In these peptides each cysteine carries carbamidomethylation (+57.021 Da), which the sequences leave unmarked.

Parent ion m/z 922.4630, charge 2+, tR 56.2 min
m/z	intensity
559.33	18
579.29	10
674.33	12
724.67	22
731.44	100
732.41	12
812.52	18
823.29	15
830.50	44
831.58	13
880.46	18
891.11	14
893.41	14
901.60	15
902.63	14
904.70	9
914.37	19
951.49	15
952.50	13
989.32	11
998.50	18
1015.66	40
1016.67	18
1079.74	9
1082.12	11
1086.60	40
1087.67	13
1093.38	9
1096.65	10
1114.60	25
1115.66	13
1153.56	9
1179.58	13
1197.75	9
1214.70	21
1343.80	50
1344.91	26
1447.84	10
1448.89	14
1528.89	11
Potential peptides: {"EGPLPATGAVAAM(ox)IESASR": "low, 60%"}
Precursor neutral mass: 1842.911 Da
Peak assignments: y15++ (724.67); y8 (880.46); b10 (893.41); y9 (951.49); y15 (1447.84)

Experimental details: The sample was taken from Cutibacterium granulosum DSM 20700. The digestion used trypsin. The peptide ions were fragmented by CID; the mass spectrometer was Orbitrap Fusion Lumos. Fragment masses are of low resolution, good to about 0.5 m/z.